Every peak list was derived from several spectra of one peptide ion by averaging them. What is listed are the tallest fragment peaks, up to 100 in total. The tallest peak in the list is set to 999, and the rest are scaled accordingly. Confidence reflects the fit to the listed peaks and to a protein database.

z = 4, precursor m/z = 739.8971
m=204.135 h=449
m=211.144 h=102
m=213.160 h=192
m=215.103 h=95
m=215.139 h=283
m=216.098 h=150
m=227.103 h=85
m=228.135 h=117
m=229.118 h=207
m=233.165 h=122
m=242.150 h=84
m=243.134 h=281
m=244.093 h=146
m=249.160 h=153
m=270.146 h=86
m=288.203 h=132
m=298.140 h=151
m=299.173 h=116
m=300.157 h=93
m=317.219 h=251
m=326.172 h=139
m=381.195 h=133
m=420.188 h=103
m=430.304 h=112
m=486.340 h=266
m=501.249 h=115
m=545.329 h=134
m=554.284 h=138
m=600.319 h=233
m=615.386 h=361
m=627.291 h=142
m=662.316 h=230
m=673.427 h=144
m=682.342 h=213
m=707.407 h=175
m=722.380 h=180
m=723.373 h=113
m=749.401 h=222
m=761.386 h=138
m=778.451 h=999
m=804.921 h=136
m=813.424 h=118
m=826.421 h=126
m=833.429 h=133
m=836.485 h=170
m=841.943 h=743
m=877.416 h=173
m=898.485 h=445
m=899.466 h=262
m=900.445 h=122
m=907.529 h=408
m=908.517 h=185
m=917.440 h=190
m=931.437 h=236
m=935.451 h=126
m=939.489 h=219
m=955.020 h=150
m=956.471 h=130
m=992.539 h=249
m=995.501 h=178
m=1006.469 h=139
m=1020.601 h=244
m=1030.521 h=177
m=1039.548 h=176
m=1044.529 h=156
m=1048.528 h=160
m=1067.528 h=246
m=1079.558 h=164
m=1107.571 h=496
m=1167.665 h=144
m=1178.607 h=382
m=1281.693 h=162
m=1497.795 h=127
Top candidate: LESFNAVSSLILGQSENFIAYKDILGK (prob. 0.99)
Mods: none; Formula: C135H214N32O42; Theoretical neutral mass: 2955.5593 Da; Matched intensity: 41%; Protein match: Nucleoside permease NupC (nupC, P0AFF2); Position in protein: 134-160; Residues whose order the peaks leave open: L1-E2, S3-A6, S15-N17, G26-K27
Peak identities:
204.135,y2
215.139,a2
243.134,b2
299.173,LGQ internal
317.219,y3
420.188,SFNA internal
430.304,y4
545.329,y5
662.316,b6
673.427,y6
749.401,y13++
761.386,b7
804.921,y14-NH3++
813.424,y14++
833.429,y15-NH3++
836.485,y7
841.943,y15++
898.485,y16++
907.529,y8
908.517,y8 13C
917.440,b9-H2O
935.451,b9
955.020,y17++
1020.601,y9
1030.521,b10-H2O
1048.528,b10
1167.665,y10
1497.795,y13

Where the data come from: The material is from Escherichia coli. Fragmentation: HCD.